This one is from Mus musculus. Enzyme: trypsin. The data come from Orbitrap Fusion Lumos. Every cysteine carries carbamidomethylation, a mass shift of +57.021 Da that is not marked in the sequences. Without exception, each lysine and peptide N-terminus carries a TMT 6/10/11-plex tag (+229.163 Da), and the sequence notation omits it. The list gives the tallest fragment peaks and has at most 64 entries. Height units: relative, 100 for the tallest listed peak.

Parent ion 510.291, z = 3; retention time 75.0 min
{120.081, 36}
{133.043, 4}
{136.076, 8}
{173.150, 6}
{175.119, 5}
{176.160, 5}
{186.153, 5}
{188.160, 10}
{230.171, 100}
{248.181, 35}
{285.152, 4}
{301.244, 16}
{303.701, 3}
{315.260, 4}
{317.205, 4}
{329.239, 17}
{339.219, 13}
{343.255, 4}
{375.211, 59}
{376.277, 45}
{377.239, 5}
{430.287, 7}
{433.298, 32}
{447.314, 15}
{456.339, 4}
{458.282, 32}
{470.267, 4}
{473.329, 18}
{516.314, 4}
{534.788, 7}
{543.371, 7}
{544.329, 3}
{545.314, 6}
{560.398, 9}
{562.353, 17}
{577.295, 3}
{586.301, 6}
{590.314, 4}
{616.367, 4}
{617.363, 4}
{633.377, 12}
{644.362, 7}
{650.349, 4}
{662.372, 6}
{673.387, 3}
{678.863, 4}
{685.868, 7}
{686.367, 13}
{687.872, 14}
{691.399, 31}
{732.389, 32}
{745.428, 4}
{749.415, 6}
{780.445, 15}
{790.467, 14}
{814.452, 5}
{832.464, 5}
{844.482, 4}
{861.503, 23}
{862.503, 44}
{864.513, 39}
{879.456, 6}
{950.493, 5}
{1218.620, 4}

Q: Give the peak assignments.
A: 376.277 = y1 +K; 433.298 = y2 +G; 633.377 = y4 +AE; 780.445 = y5 +F; 377.239 = b1 +F; 749.415 = b4 +RTD; 375.211 = b4 2+; 577.295 = b8 2+; 544.329 = y3-H2O; 545.314 = y3-NH3; 516.314 = b2-NH3; 617.363 = b3-NH3; 732.389 = b4-NH3; 879.456 = b5-NH3; 950.493 = b6-NH3; 120.081 = imm F; 230.171 = tag ion

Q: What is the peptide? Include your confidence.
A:
* FRTDFAEGK (99%)

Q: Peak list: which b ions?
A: b1, b4 and b8.